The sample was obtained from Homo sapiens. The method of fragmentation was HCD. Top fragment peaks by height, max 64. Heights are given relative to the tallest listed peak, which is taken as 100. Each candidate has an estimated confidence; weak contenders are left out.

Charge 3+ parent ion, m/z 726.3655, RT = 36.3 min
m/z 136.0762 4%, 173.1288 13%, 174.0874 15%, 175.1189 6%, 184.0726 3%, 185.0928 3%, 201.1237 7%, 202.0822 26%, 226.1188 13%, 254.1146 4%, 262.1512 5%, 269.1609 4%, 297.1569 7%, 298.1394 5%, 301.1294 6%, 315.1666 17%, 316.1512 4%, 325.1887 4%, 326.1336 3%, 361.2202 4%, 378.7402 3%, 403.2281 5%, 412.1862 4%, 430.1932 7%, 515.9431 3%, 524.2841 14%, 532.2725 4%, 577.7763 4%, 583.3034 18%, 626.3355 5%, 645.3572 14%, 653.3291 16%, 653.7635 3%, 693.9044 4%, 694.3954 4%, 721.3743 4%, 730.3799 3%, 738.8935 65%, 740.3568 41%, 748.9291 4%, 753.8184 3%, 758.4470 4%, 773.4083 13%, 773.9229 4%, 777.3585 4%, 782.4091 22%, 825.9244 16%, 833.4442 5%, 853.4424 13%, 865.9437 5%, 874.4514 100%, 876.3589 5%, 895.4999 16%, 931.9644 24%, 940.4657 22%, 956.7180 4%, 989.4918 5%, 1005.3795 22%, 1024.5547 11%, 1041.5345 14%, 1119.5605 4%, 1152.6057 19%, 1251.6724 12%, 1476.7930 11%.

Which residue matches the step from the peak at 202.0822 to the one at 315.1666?
The two peaks differ by 113.0844; this matches leucine or isoleucine (L/I), residue mass 113.0841.

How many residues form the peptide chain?
It has 19 residues.

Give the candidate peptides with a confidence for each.
NSLDPSSPQVQEHILEVER
Certainty: 0.99

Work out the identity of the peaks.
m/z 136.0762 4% [none], 173.1288 13% [int(SL-CO)], 174.0874 15% [a2], 175.1189 6% [y1], 184.0726 3% [b2-H2O], 185.0928 3% [int(PS)], 201.1237 7% [int(SL)], 202.0822 26% [b2], 226.1188 13% [int(PQ)], 254.1146 4% [none], 262.1512 5% [none], 269.1609 4% [none], 297.1569 7% [b3-H2O], 298.1394 5% [b3-NH3], 301.1294 6% [none], 315.1666 17% [b3], 316.1512 4% [int(SLD)], 325.1887 4% [int(PQV)], 326.1336 3% [none], 361.2202 4% [none], 378.7402 3% [none], 403.2281 5% [y3], 412.1862 4% [b4-H2O], 430.1932 7% [b4], 515.9431 3% [none], 524.2841 14% [none], 532.2725 4% [y4], 577.7763 4% [none], 583.3034 18% [none], 626.3355 5% [y10++], 645.3572 14% [y5], 653.3291 16% [none], 653.7635 3% [none], 693.9044 4% [none], 694.3954 4% [none], 721.3743 4% [none], 730.3799 3% [y12-NH3++], 738.8935 65% [y12++], 740.3568 41% [none], 748.9291 4% [none], 753.8184 3% [none], 758.4470 4% [y6], 773.4083 13% [y13-H2O++], 773.9229 4% [none], 777.3585 4% [none], 782.4091 22% [y13++], 825.9244 16% [y14++], 833.4442 5% [none], 853.4424 13% [none], 865.9437 5% [y15-NH3++], 874.4514 100% [y15++], 876.3589 5% [none], 895.4999 16% [y7], 931.9644 24% [y16++], 940.4657 22% [none], 956.7180 4% [none], 989.4918 5% [none], 1005.3795 22% [none], 1024.5547 11% [none], 1041.5345 14% [none], 1119.5605 4% [none], 1152.6057 19% [y9], 1251.6724 12% [y10], 1476.7930 11% [y12].

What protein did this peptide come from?
Galactosylceramide sulfotransferase (GAL3ST1, Q99999), residues 226 to 244.

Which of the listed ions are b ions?
b2, b3 and b4.

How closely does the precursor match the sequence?
m/z (calc) = 726.3660; error = -0.6 ppm.